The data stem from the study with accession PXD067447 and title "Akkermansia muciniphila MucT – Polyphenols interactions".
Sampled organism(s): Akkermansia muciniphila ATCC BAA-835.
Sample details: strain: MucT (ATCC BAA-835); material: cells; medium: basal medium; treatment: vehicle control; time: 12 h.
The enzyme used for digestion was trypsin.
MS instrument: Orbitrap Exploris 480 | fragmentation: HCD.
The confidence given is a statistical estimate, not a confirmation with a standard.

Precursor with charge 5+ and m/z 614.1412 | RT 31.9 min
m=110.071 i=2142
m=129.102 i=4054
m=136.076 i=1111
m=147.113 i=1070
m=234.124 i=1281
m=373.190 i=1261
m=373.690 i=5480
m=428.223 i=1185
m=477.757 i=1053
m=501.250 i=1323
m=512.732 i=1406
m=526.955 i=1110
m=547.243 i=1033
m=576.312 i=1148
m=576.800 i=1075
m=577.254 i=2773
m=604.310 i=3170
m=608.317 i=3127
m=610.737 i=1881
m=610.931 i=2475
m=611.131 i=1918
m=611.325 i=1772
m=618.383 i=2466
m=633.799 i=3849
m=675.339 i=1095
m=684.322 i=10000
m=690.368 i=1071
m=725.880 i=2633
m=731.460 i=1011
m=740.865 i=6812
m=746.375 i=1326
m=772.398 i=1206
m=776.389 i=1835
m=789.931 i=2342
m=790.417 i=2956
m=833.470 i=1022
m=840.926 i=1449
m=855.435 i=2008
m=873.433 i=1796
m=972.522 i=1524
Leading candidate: N[Deamidated]KPHVNVGTIGHVDHGKTSLTAAITSVLAK
Assignment confidence: speculative
Competing matches: NKPHVN[Deamidated]VGTIGHVDHGKTSLTAAITSVLAK - speculative; NKPHVNVGTIGHVDHGKTSLTAAITSVLAK as its M+1 isotope - speculative
What each peak is for the leading candidate:
m=110.071 i=2142 immonium H
m=129.102 i=4054 y1-H2O
m=136.076 i=1111 ?
m=147.113 i=1070 y1
m=234.124 i=1281 ?
m=373.190 i=1261 ?
m=373.690 i=5480 ?
m=428.223 i=1185 ?
m=477.757 i=1053 ?
m=501.250 i=1323 ?
m=512.732 i=1406 ?
m=526.955 i=1110 ?
m=547.243 i=1033 ?
m=576.312 i=1148 ?
m=576.800 i=1075 ?
m=577.254 i=2773 ?
m=604.310 i=3170 ?
m=608.317 i=3127 ?
m=610.737 i=1881 precursor-NH3⁵⁺
m=610.931 i=2475 ?
m=611.131 i=1918 ?
m=611.325 i=1772 ?
m=618.383 i=2466 y6
m=633.799 i=3849 ?
m=675.339 i=1095 ?
m=684.322 i=10000 ?
m=690.368 i=1071 ?
m=725.880 i=2633 ?
m=731.460 i=1011 y7
m=740.865 i=6812 ?
m=746.375 i=1326 ?
m=772.398 i=1206 b7-H2O
m=776.389 i=1835 ?
m=789.931 i=2342 ?
m=790.417 i=2956 b7
m=833.470 i=1022 ?
m=840.926 i=1449 ?
m=855.435 i=2008 ?
m=873.433 i=1796 ?
m=972.522 i=1524 ?